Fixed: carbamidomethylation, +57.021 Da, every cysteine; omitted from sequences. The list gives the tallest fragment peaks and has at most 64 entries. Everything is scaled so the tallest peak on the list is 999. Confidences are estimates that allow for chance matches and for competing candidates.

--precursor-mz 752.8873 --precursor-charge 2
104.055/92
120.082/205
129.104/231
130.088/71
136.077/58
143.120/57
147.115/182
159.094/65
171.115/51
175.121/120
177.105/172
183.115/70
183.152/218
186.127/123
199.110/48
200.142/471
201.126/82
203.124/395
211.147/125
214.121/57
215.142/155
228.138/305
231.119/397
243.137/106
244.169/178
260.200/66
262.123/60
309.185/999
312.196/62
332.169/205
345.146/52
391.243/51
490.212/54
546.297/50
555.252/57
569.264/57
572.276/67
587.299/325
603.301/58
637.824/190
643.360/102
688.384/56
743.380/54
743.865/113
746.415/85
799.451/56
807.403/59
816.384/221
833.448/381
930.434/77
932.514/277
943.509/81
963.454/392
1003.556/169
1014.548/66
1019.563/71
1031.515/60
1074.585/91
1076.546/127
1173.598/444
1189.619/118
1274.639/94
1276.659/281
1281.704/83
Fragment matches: 104.055 (immonium M) | 120.082 (immonium F) | 129.104 (y1-H2O+) | 130.088 (y1-NH3+) | 147.115 (y1+) | 203.124 (a2+) | 231.119 (b2+) | 244.169 (y2+) | 312.196 (TPI internal) | 332.169 (b3+) | 587.299 (y10++) | 637.824 (y11++) | 816.384 (y7+) | 963.454 (y8+) | 1076.546 (y9+) | 1173.598 (y10+) | 1274.639 (y11+)
Suggested sequence: MVTPIFGEQEEPK
Estimated probability: 0.90
Precursor mass error: +21.3 ppm
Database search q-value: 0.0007
Precursor neutral mass: 1503.760 Da
Residues whose order the peaks leave open: M1-V2, G7-E11
Further peaks fit a co-eluting peptide: NLSDAAVSTVEIER (2+), giving 175.121 (y1+) | 228.138 (b2+) | 546.297 (y4+) | 572.276 (b6+) | 746.415 (y6+) | 833.448 (y7+) | 932.514 (y8+) | 1003.556 (y9+) | 1189.619 (y11+) | 1276.659 (y12+)

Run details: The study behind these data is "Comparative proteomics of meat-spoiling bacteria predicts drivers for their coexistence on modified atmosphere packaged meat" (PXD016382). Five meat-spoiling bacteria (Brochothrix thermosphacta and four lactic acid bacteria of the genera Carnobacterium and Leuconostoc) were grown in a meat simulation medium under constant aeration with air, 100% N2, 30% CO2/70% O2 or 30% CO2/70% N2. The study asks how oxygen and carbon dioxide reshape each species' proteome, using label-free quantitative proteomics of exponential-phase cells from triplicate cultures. Sample conditions: material: bacterial cells; medium: meat simulation medium; time: exponential growth phase. The digesting enzyme was trypsin. The fragmentation method was HCD, and the measurements were made on Q Exactive HF-X.